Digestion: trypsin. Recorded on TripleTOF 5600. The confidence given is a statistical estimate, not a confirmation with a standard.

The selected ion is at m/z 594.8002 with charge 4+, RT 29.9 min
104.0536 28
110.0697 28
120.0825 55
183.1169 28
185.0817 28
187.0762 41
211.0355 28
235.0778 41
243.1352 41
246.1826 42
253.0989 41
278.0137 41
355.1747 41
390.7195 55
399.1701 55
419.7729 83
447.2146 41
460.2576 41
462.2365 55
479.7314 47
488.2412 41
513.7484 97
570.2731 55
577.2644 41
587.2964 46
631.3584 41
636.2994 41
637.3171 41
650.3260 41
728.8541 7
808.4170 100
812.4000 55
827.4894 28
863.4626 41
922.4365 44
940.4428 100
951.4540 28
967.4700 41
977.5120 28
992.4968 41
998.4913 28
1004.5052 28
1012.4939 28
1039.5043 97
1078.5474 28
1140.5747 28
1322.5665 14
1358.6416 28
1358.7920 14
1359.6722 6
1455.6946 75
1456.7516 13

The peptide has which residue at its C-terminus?
Lysine, written K.

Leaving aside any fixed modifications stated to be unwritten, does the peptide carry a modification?
Yes. What should be reported: carbamidomethylation on C2.

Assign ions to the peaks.
447.2146 (y4) | 812.4000 (y7 +EHV) | 940.4428 (y8 +Q) | 1039.5043 (y9 +V) | 1140.5747 (y10 +T) | 636.2994 (y11²⁺ +M) | 1358.6416 (y12 +S) | 1455.6946 (y13 +P) | 355.1747 (b6²⁺) | 808.4170 (b7 +V) | 922.4365 (y8-H2O) | 104.0536 (immonium M) | 110.0697 (immonium H)

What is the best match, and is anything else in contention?
IC(+57.02)ANHLVLPSMTVQEHVGNEK (99%)

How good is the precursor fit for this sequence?
Calc. m/z 594.8004, error -0.4 ppm.

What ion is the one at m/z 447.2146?
The ion observed at m/z 447.2146 is y4. It represents the last 4 residues (GNEK), charge 1+.

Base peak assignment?
At m/z 940.4428 the ion is y8, which denotes the last 8 residues (QEHVGNEK), charge 1+.